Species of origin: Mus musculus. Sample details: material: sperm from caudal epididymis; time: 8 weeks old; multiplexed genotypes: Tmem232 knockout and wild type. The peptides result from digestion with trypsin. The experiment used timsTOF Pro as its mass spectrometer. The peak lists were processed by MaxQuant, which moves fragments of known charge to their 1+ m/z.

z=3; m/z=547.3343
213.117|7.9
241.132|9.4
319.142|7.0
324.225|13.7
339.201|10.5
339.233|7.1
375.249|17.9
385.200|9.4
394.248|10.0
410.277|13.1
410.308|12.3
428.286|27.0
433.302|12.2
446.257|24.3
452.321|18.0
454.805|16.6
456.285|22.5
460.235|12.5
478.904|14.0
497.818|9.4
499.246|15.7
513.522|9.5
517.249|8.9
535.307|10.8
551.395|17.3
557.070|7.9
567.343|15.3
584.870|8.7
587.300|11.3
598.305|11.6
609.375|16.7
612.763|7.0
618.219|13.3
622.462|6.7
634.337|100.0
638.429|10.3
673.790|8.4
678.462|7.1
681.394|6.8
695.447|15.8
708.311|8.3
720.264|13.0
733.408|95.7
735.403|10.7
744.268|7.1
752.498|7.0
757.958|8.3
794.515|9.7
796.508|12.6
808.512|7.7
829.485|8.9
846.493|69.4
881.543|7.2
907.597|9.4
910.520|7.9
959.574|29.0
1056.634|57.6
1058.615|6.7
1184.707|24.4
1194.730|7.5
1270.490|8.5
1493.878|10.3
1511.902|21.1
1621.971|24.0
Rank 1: KEVVKPLLVSTLGEK
Match confidence: firm
Mods: none | Formula: C75H134N18O22 | Calculated monoisotopic mass: 1638.9920 Da | Mass error: -6.7 ppm | Intensity explained: 54% | Cleavages seen: 9 of 14 | Organism: Mus musculus | Observed mass: 1638.981 Da | Cleavage: one end was not made by the enzyme | Stretches of unproven order: E2-V4, S10-T11, L12-E14
Annotated peaks:
634.34  y6
733.41  y7
846.49  y8
1056.63  y10
959.57  y9
428.29  a4
1184.71  y11
446.26  y4
456.29  b4
1511.90  y14
452.32  int KPLL
567.34  b5-NH3
324.23  int PLL
339.20  b3-H2O
1493.88  b14
794.52  b7
907.60  b8
1194.73  b11